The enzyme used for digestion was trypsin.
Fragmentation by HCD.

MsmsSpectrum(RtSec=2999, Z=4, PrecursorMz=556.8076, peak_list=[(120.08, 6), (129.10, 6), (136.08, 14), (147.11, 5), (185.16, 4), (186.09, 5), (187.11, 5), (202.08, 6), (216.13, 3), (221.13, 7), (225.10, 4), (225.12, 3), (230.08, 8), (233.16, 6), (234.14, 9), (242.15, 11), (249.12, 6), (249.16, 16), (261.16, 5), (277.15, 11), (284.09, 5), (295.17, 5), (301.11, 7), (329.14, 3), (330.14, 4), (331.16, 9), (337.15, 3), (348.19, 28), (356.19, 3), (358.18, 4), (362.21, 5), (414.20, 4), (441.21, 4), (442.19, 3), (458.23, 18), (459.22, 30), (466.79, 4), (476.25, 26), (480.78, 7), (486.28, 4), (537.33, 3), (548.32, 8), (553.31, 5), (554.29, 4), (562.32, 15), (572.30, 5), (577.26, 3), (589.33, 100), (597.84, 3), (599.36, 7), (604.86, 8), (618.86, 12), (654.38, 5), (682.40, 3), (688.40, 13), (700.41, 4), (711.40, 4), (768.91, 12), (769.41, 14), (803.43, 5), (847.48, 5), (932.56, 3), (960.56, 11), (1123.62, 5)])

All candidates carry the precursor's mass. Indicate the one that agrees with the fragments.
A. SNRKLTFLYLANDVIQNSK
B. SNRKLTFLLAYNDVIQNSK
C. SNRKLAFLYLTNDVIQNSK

The answer is A, SNRKLTFLYLANDVIQNSK. b and y ions that find a matching peak: 22 for A, 20 for B and 15 for C.

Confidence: high, 99%
Ions assigned:
F immonium 120.08
y1-H2O 129.10
Y immonium 136.08
y1 147.11
internal AN 186.09
b2 202.08
y2-H2O 216.13
internal TF-CO 221.13
internal ND 230.08
internal FL-CO 233.16
y2 234.14
internal IQ 242.15
internal TF 249.12
internal LY-CO 249.16
internal FL 261.16
internal LY 277.15
y5^2+ 295.17
internal AND 301.11
internal NDV 329.14
internal QNS 330.14
y3-NH3 331.16
y3 348.19
internal IQN 356.19
b3 358.18
internal LTF 362.21
internal LAND 414.20
y4-H2O 458.23
y4-NH3 459.22
y4 476.25
b8^2+ 480.78
b4 486.28
b9-H2O^2+ 553.31
b9^2+ 562.32
y5-NH3 572.30
y5 589.33
b5 599.36
b10^2+ 618.86
b11^2+ 654.38
b6-H2O 682.40
y6 688.40
b6 700.41
b12^2+ 711.40
b13^2+ 768.91
b13^2+ isotope 769.41
y7 803.43
b7 847.48
a8 932.56
b8 960.56
b9 1123.62